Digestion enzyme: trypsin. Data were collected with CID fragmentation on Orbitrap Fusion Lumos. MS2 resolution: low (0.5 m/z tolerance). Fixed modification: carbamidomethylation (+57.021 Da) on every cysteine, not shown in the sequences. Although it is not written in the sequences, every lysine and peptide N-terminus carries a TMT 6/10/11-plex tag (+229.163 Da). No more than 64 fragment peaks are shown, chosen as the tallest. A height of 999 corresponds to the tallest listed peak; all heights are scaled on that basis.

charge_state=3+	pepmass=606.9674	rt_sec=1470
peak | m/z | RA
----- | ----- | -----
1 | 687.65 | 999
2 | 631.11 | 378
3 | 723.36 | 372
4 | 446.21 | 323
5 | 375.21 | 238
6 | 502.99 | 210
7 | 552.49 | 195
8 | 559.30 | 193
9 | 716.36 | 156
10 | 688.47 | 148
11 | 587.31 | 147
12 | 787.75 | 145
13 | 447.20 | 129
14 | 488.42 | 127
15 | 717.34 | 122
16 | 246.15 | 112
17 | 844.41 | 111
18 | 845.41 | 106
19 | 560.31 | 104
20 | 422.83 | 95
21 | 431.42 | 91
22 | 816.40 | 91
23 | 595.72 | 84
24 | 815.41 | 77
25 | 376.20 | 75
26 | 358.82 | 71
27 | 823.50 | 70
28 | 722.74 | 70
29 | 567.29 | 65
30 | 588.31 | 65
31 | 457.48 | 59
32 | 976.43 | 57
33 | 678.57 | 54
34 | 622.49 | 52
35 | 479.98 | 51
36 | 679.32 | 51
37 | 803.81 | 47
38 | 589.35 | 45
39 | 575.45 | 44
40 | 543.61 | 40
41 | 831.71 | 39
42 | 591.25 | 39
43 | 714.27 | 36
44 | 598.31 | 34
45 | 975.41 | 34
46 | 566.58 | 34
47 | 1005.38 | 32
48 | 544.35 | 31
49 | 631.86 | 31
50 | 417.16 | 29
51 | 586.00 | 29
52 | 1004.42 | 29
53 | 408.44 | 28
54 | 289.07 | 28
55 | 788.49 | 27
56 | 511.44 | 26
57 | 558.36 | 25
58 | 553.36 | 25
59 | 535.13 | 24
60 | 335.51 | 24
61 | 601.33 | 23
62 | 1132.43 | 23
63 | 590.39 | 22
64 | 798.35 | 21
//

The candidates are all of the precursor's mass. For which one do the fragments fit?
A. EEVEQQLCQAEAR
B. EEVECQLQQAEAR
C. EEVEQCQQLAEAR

Answer C: EEVEQCQQLAEAR.

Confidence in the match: 99%
Peak labels:
* 246.15 = y2
* 375.21 = y3
* 446.21 = y4
* 559.30 = y5
* 815.41 = y7
* 408.44 = y7++
* 975.41 = y8
* 488.42 = y8++
* 552.49 = y9++
* 587.31 = b3
* 716.36 = b4
* 844.41 = b5
* 422.83 = b5++
* 1004.42 = b6
* 502.99 = b6++
* 1132.43 = b7
* 631.11 = b8++
* 687.65 = b9++
* 787.75 = b11++
* 816.40 = a5
* 376.20 = y3 13C
* 447.20 = y4 13C
* 588.31 = b3 13C